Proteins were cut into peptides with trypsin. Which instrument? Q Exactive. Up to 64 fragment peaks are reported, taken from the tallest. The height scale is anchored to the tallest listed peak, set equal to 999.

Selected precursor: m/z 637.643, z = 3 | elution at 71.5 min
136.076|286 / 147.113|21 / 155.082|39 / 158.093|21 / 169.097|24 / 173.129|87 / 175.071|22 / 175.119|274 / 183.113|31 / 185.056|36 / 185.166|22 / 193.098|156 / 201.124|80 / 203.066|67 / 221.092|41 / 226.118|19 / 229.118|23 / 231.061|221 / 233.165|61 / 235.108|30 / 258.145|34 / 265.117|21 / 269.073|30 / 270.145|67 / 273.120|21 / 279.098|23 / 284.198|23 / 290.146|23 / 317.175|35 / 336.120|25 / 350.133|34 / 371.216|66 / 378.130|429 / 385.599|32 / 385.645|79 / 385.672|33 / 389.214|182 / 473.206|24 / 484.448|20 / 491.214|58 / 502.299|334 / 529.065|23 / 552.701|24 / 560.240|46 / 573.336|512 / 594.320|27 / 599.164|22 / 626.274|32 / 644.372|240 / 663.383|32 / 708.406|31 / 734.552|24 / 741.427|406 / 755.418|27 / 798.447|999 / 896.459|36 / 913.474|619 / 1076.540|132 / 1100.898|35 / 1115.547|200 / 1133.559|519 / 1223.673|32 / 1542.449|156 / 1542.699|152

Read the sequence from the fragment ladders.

A precursor at m/z 637.643 with charge 3+ means a neutral mass of 1909.907 Da.

Stepping through the y ions from the C-terminus, beginning from water plus a proton (19.018):
y1 175.119: +156.101 = R
y2 290.146: +115.027 = D
y3 389.214: +99.068 = V
y4 502.299: +113.085 = L/I
y5 573.336: +71.037 = A
y6 644.372: +71.036 = A
y7 741.427: +97.055 = P
y8 798.447: +57.020 = G
y9 913.474: +115.027 = D
y10 1076.540: +163.066 = Y
y11 1133.559: +57.019 = G
Whole peptide (MH+) minus the last y ion: 777.36 = an open gap

b-ion series, N-terminus onward, starting at 1.007 (a proton):
b2 231.061: +230.054 = perhaps D + D
b3 378.130: +147.069 = F
b4 491.214: +113.084 = L/I

The complement of y 1133.559 lies 287.15 from b 491.214: perhaps M + R (order unknown)

These steps get as far as [gap 230.054]FL[gap 287.15]GYDGPAALVDR, leaving the gaps open. I and L are not distinguished.

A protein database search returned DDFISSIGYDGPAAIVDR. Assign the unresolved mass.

- DD: calculated 230.054, observed 230.054
- SSI: calculated 287.148, observed 287.15
Whole peptide: calculated 1909.906 Da, measured 1909.907.

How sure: 99%
Identified fragments: 136.076: imm Y; 155.082: int(GP); 158.093: y(1)-NH3; 169.097: int(PA); 173.129: int(IS-CO); 175.071: int(SS); 175.119: y(1); 183.113: int(IS-H2O); 193.098: int(GY-CO); 201.124: int(IS); 203.066: a(2); 221.092: int(GY); 226.118: int(GPA); 231.061: b(2); 258.145: int(SIG); 273.120: y(2)-NH3; 279.098: int(YD); 284.198: int(AIV); 290.146: y(2); 336.120: int(GYD); 350.133: a(3); 371.216: y(7)++; 378.130: b(3); 389.214: y(3); 473.206: b(4)-H2O; 491.214: b(4); 502.299: y(4); 560.240: b(5)-H2O; 573.336: y(5); 644.372: y(6); 741.427: y(7); 798.447: y(8); 913.474: y(9); 1076.540: y(10); 1115.547: y(11)-H2O; 1133.559: y(11)